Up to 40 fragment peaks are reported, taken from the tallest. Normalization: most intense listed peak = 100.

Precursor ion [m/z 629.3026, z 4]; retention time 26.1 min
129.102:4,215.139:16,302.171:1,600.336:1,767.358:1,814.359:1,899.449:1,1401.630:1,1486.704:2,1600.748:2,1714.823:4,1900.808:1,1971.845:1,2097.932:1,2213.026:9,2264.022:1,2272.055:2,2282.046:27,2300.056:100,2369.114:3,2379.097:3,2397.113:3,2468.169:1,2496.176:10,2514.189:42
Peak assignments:
215.139 y2
302.171 y3
600.336 b6
899.449 b9
1486.704 b14
1600.748 b16
2213.026 b21
2300.056 b22
767.358 b22³⁺
2397.113 b23
2282.046 b22-H2O
2379.097 b23-H2O
2272.055 a22
2369.114 a23
2514.189 precursor
Peptide call: VTKAAESPDQKDTDGGPKEEESPV
Confidence: probable
Modified residues: none | Elemental formula: C104H168N28O44 | Calculated monoisotopic mass: 2513.1769 Da | Mass error: +1.7 ppm | Backbone bonds with an ion: 7 of 23 | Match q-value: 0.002 | From protein: Monocarboxylate transporter 1 (SLC16A1, P53985) | Position in protein: 477-500 | Taxon: Homo sapiens | Measured neutral mass: 2513.181 Da | Stretches of unproven order: V1-E6, S7-D9, Q10-D14, P17-E21

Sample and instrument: Species of origin: Homo sapiens. Sample details: run type: fraction series; strain: SK-N-MC expressing HLA-A*02:01; material: cells; health: Ewing sarcoma; treatment: untreated; extract: HLA class I peptides (bb7.2 immunoprecipitation); fraction: 10. No protease was added before measurement. MS used: Orbitrap Fusion.